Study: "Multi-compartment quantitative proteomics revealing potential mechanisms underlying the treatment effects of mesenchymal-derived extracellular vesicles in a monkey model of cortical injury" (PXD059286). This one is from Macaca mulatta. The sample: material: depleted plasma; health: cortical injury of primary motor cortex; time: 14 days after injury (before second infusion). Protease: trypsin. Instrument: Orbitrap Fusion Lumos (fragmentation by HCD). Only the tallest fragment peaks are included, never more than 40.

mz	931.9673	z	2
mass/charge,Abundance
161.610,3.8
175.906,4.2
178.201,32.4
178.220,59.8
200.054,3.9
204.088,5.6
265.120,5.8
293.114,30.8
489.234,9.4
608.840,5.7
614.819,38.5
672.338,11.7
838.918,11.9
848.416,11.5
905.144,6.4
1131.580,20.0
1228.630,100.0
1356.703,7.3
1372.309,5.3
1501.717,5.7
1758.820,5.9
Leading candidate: YELTQPPSVSAASGQTAR
Est. probability: 0.90
PTMs: none
Chemical formula: C79H127N23O29
Theoretical neutral mass: 1861.9170 Da
Precursor mass error: +1.6 ppm
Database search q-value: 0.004
Precursor neutral mass: 1861.920 Da
Order not fixed by the main ion series: Y1-E2, L3-Q5, P7-R18
Ion assignments:
- a2+, 265.12
- b2+, 293.11
- b4-H2O+, 489.23
- y13++, 614.82
- y7-H2O+, 672.34
- y12+, 1131.58
- y13+, 1228.63